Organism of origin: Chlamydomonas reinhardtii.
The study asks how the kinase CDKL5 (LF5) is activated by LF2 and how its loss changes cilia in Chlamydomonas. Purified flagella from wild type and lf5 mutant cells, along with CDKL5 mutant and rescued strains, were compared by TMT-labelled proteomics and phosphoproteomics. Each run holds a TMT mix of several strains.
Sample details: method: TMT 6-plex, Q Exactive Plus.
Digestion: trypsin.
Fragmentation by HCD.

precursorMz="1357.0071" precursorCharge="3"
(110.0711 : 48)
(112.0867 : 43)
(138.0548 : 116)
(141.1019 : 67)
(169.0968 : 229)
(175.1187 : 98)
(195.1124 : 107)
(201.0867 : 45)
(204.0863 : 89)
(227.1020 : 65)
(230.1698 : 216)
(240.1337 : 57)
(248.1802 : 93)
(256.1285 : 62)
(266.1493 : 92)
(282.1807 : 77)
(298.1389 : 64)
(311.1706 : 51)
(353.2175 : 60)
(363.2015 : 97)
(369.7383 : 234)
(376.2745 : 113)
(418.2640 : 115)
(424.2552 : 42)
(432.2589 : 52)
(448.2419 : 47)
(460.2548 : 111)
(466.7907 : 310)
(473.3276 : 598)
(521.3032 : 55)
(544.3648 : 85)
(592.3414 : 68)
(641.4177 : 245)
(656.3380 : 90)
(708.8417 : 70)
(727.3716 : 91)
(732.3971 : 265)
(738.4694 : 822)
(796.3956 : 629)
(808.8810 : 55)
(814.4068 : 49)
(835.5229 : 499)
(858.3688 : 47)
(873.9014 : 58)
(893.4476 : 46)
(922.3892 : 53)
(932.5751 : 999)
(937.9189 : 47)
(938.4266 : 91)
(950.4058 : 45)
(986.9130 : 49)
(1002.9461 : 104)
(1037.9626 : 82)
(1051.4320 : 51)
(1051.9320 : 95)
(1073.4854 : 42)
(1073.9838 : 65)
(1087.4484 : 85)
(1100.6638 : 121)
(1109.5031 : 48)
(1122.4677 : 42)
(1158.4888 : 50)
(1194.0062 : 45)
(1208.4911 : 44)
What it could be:
* (tmt)-AM(ox)HAAS(ph)PPPAEEAEEEEAAAAASPAIAAPAPPPPAPK(tmt) with an M+2 precursor - 0.99
Modified residues: a TMT 6/10/11-plex tag on the N-terminus, oxidation on M2, phosphorylation on S6 and a TMT 6/10/11-plex tag on K37; Chemical formula: C170[13C]8H279N42[15N]2O60PS; Bond coverage: 15 of 36; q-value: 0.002; From protein: Uncharacterized protein (CHLRE_11g477100v5, A0A2K3D8F0); Neutral mass: 4067.999 Da (M+2 peak)
Assignments:
mz,ion
110.0711,immonium H
141.1019,int PA-CO
169.0968,int PA
195.1124,int PP
201.0867,int AE
230.1698,tag ion
240.1337,int AAP
256.1285,int ASP
266.1493,int PPA
282.1807,int PAI
298.1389,int PAE
311.1706,int AAPA
353.2175,int PAIA
363.2015,int PPPA
369.7383,y5++
376.2745,y1
418.2640,y6++
424.2552,int PAIAA
448.2419,b2
460.2548,int PAPPP
466.7907,y7++
473.3276,y2
521.3032,b3-CH4SO
544.3648,y3
592.3414,b4-CH4SO
641.4177,y4
656.3380,b4
708.8417,b12-H3PO4++
727.3716,b5
738.4694,y5
796.3956,b6-H3PO4
808.8810,b14-H3PO4++
835.5229,y6
893.4476,b7-H3PO4
922.3892,b15++
932.5751,y7
937.9189,b16-H3PO4++
938.4266,b16-H3PO4++ M+1
986.9130,b16++
1037.9626,b18-H3PO4++
1051.4320,b17++
1051.9320,b17++ M+1
1073.4854,b19-H3PO4++
1073.9838,b19-H3PO4++ M+1
1100.6638,y9
1122.4677,b19++